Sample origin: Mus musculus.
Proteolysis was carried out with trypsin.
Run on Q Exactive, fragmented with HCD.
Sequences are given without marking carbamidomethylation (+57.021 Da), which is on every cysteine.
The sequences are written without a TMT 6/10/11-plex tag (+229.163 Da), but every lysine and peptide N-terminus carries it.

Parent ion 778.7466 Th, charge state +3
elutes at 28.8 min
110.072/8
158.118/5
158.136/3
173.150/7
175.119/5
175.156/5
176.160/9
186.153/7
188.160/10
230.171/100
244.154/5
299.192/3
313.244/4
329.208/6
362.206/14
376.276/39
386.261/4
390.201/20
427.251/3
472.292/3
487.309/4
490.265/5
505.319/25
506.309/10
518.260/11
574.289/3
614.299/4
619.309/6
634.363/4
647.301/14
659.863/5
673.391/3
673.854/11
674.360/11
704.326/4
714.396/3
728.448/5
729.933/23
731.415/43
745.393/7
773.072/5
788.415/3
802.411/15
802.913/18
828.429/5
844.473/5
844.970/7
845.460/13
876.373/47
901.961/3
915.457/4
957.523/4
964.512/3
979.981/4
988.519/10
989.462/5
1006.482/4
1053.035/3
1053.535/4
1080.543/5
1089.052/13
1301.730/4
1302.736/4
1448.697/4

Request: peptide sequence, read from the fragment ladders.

Charge 3+ and m/z 778.7466 put the neutral mass of the precursor at 2333.218 Da.

The y-ion series, read from the C-terminus, with a start of 19.018 (water plus a proton):
y1 376.276: +357.258 = K(+229.16)
y2 505.319: +129.043 = E
y3 634.363: +129.044 = E
y4 731.415: +97.052 = P
y5 845.460: +114.045 = N
y6 988.519: +143.059 = E(+14.02)
What is left from the last y ion to MH+: 1345.71 = a stretch of undetermined residues

Here is the b series, read from the N-terminus and starting from a proton (1.007):
b1 390.201: +389.194 = C(+57.02) with the terminal +229.16
b2 518.260: +128.059 = Q
b3 647.301: +129.041 = E
b4 704.326: +57.025 = G
b6 876.373: +172.047 = a gap that fits D + G (order open)
b7 989.462: +113.089 = L/I

The complement of y 988.519 lies 357.25 from b 989.462: K(+229.16)

These singly charged ions give only part of the sequence: CQEG[172.047 Da]LKE[Methyl]NPEEK. Each L may be isoleucine.

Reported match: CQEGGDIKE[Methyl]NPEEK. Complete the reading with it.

172.047 = GD (calculated 172.048)
Calculated mass 2333.214 Da; observed 2333.218 Da.

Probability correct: 90%
Fragment assignments: 230.171 is cleaved tag | 876.373 is b6 | 731.415 is y4 | 376.276 is y1 | 505.319 is y2 | 729.933 is y8^2 | 390.201 is b1 | 802.913 is b10^2 isotope | 802.411 is b10^2 | 647.301 is b3 | 362.206 is a1 | 845.460 is y5 | 518.260 is b2 | 988.519 is y6 | 745.393 is b9^2 | 844.970 is y11^2 isotope | 619.309 is a3 | 773.072 is precursor-NH3^3 | 244.154 is y2-H2O^2 | 828.429 is y5-NH3 | 844.473 is y11^2 | 490.265 is a2 | 728.448 is int(IKE[Methyl]N) | 989.462 is b7 | 634.363 is y3 | 487.309 is y2-H2O | 915.457 is b12^2 | 979.981 is b13^2 | 704.326 is b4 | 673.391 is y7^2 | 964.512 is y13-NH3^2